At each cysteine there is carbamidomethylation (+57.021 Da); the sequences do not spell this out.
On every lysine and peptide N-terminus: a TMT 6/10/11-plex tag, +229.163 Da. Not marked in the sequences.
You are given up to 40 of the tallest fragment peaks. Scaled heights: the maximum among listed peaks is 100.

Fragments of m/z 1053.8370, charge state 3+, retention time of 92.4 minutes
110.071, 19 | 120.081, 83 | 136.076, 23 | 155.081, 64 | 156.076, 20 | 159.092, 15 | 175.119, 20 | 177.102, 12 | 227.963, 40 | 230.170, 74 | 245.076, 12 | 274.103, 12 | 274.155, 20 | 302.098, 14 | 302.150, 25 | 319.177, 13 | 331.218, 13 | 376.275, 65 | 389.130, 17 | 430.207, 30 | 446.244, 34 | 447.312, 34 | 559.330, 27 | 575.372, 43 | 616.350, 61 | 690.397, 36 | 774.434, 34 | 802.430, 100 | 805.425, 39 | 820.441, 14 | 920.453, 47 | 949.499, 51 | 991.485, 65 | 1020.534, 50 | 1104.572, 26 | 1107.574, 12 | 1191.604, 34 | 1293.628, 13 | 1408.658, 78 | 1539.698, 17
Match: SELGWFASGEDMPGFQSLADDDQAK
Estimated probability: 99%
Formula: C133[13C]8H209N31[15N]2O47S
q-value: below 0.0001
Source protein: Poly [ADP-ribose] polymerase (Parp, P35875)
Protein's organism: Drosophila melanogaster
Order not shown by the fragments: S1-E2, G9-E10, P13-Q16
Peak identities:
802.430: b5
120.081: F immonium
1408.658: b11
230.170: tag ion
376.275: y1
991.485: y7
155.081: int. PG
616.350: b4
949.499: b6
1020.534: b7
920.453: y6
575.372: y3
805.425: y5
690.397: y4
774.434: a5
447.312: y2
446.244: b2
1191.604: y9
430.207: int. PGFQ
559.330: b3
1104.572: y8
302.150: int. PGF
1539.698: b12
389.130: int. SGED
159.092: W immonium
302.098: int. GED
1293.628: b10
245.076: int. ED
1107.574: b8
274.103: int. SGE

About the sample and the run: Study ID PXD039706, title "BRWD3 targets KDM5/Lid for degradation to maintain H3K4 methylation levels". Taxon: Drosophila melanogaster. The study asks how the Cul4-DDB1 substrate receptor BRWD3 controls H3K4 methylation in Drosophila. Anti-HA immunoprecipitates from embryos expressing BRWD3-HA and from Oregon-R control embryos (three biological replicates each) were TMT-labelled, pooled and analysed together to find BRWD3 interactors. Sample details: material: embryos; time: 18-24 h after egg laying; extract: anti-HA immunoprecipitation; mixed conditions: BRWD3-HA IP and Oregon-R control IP, 3 replicates each. The digestion used trypsin. How were the spectra acquired? On Orbitrap Fusion, using HCD.